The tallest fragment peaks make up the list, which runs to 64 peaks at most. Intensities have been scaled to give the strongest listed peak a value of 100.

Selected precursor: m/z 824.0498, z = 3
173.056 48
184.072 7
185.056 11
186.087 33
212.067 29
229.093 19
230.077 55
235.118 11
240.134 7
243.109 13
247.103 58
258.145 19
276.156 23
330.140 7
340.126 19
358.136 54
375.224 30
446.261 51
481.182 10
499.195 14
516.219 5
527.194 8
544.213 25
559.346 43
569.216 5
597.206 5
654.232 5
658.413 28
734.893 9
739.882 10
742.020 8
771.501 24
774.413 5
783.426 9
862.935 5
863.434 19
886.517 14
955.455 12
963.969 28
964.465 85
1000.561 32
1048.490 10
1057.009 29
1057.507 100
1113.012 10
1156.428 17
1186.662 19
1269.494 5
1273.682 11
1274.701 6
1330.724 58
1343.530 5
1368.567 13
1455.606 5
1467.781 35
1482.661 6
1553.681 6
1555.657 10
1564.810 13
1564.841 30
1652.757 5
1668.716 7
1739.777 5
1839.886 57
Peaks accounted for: 276.156 = y2 +EK, 375.224 = y3 +V, 446.261 = y4 +A, 559.346 = y5 +L, 658.413 = y6 +V, 771.501 = y7 +L, 886.517 = y8 +D, 1000.561 = y9 +N, 1186.662 = y11 +SV, 1273.682 = y12 +S, 1330.724 = y13 +G, 1467.781 = y14 +H, 1564.841 = y15 +P, 862.935 = y16++ +C[Carbamidomethyl], 1839.886 = y17 +D, 963.969 = y18++ +S, 1057.009 = y19++ +W, 173.056 = b2 +DG, 230.077 = b3 +G, 358.136 = b4 +Q, 544.213 = b5 +W, 258.145 = y2-H2O, 774.413 = y15-NH3++, 955.455 = y18-NH3++, 1048.490 = y19-NH3++, 212.067 = b3-H2O, 340.126 = b4-H2O, 527.194 = b5-NH3, 330.140 = a4, 516.219 = a5, 186.087 = internal-GQ, 235.118 = internal-PH, 243.109 = internal-GGQ
Potential peptides:
#1 DGGQWSDC[Carbamidomethyl]PHGSSVNDLVLAVEK (99%)
Mods: carbamidomethylation on C8; Theoretical neutral mass: 2469.1231 Da; Precursor mass error: +1.8 ppm; Explained intensity: 64%; Backbone bonds with an ion: 19 of 22; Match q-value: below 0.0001

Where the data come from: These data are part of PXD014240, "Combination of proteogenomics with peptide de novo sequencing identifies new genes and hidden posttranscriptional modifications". Organism(s): Sordaria macrospora. The sample: strain: R19027 (wild type); genotype: wild type; genome: PRJNA391581; material: mycelium; time: 7 days; medium: BMM liquid medium; method: trypsin digestion, pH 8. Enzyme used for proteolysis: trypsin.